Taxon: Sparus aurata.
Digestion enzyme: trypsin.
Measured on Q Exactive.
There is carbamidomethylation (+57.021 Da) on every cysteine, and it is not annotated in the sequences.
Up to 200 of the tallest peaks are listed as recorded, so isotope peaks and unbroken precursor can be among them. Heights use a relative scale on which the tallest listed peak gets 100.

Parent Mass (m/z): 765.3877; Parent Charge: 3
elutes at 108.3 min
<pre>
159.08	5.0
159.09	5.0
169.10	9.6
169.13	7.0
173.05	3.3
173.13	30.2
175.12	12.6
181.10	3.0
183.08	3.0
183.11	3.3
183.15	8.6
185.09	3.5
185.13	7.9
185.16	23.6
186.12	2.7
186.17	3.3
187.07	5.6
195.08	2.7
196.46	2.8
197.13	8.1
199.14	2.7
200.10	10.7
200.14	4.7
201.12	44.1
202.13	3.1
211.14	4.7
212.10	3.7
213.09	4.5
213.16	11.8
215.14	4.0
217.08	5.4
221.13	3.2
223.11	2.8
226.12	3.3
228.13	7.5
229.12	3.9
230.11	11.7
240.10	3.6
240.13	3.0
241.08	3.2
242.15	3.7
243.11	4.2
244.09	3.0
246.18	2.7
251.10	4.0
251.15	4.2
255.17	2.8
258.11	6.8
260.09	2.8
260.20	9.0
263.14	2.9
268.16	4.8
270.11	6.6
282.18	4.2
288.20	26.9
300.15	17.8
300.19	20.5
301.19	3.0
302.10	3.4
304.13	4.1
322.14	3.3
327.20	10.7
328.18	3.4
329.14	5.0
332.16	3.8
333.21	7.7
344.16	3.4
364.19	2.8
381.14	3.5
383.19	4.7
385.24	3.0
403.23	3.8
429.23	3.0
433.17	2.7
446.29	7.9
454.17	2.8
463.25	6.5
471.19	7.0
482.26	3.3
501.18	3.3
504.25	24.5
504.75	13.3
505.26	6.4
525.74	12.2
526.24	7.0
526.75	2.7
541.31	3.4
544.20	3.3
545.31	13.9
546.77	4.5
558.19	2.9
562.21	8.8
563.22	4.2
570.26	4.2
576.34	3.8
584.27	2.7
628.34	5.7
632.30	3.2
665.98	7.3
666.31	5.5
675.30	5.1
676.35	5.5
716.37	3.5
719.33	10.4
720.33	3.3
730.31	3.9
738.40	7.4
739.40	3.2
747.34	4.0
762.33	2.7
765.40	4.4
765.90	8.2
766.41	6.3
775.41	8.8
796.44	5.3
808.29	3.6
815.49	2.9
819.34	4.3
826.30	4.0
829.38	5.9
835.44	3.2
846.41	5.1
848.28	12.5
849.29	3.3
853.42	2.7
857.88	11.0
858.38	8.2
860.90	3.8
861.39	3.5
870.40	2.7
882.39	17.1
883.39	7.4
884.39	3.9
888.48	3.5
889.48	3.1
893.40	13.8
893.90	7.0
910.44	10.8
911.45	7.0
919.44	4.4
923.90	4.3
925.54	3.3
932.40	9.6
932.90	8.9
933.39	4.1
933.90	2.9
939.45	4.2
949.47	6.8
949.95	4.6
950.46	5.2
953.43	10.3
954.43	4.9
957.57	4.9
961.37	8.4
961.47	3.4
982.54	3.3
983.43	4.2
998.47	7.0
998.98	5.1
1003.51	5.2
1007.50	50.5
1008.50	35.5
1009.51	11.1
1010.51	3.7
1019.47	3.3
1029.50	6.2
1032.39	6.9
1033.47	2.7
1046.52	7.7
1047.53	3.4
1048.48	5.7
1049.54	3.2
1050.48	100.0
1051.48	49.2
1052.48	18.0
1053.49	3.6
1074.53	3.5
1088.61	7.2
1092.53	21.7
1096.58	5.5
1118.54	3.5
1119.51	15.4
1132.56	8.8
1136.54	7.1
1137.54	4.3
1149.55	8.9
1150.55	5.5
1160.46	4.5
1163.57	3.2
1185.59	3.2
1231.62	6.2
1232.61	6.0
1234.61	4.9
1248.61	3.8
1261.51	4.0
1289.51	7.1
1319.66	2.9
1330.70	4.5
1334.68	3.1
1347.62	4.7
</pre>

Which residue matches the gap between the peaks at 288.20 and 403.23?
Gap: 115.03 | Match: aspartate (D) | Residue mass: 115.03

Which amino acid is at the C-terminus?
Arginine (R)

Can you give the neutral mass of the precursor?
The calculation (m/z − 1.00728) × 3 returns 2293.141 Da.

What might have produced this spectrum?
1. SLVYINNNQVVPAYSNDDLR [99%]

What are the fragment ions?
ion	m/z
a2+	173.13
y1+	175.12
b2-H2O+	183.11
b2+	201.12
b2+ isotope	202.13
VPA internal	268.16
b3-H2O+	282.18
y2+	288.20
b3+	300.19
b3+ isotope	301.19
AYS-H2O internal	304.13
AYS internal	322.14
QVV internal	327.20
PAY internal	332.16
y3+	403.23
b4+	463.25
NNNQ internal	471.19
y9++	525.74
y9++ isotope	526.24
y9++ 2nd isotope	526.75
b5+	576.34
y5+	632.30
y6+	719.33
y6+ isotope	720.33
y7+	882.39
y7+ isotope	883.39
y7+ 2nd isotope	884.39
y8+	953.43
y8+ isotope	954.43
b9-NH3+	1029.50
b9+	1046.52
b9+ isotope	1047.53
y9+	1050.48
y9+ isotope	1051.48
y9+ 2nd isotope	1052.48
y9+ 3rd isotope	1053.49
y10+	1149.55
y10+ isotope	1150.55
y11+	1248.61

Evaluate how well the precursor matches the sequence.
The theoretical m/z is 765.3852, which gives an error of +3.2 ppm.